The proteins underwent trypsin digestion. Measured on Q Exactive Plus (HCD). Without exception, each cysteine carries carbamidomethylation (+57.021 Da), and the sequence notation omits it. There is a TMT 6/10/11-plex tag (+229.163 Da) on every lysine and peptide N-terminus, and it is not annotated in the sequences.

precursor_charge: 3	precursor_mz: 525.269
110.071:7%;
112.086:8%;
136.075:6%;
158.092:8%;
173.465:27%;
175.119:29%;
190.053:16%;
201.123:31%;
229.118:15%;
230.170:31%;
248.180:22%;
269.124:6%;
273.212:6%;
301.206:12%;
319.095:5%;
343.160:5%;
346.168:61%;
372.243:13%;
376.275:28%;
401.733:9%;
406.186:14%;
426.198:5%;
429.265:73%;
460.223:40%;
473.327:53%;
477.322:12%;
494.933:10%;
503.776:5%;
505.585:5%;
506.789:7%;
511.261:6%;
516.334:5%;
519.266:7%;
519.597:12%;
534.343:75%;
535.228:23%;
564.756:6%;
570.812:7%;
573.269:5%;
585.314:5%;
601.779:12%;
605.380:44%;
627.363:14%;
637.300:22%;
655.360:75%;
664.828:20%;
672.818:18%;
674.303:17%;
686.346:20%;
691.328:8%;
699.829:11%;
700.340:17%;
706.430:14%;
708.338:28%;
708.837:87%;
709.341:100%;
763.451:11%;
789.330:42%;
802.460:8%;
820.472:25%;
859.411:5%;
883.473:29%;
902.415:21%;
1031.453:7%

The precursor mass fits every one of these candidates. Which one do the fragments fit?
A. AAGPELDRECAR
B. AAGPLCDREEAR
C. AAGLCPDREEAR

It's A: AAGPELDRECAR.

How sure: near certain, 99%
Ions assigned: imm R-NH3 at 112.086, y1-NH3 at 158.092, y1 at 175.119, int. LD-CO at 201.123, int. LD at 229.118, tag ion at 230.170, a1 at 273.212, b1 at 301.206, y5^2+ at 346.168, b2 at 372.243, y3 at 406.186, b3 at 429.265, y7^2+ at 460.223, parent-H2O^3+ at 519.266, parent-NH3^3+ at 519.597, y4 at 535.228, y9-NH3^2+ at 564.756, y9^2+ at 573.269, y10^2+ at 601.779, a5 at 627.363, y11^2+ at 637.300, b5 at 655.360, b10^2+ at 664.828, y5-NH3 at 674.303, y5 at 691.328, b11^2+ at 700.340, y6-NH3 at 789.330, b7 at 883.473, y7-NH3 at 902.415, y8-NH3 at 1031.453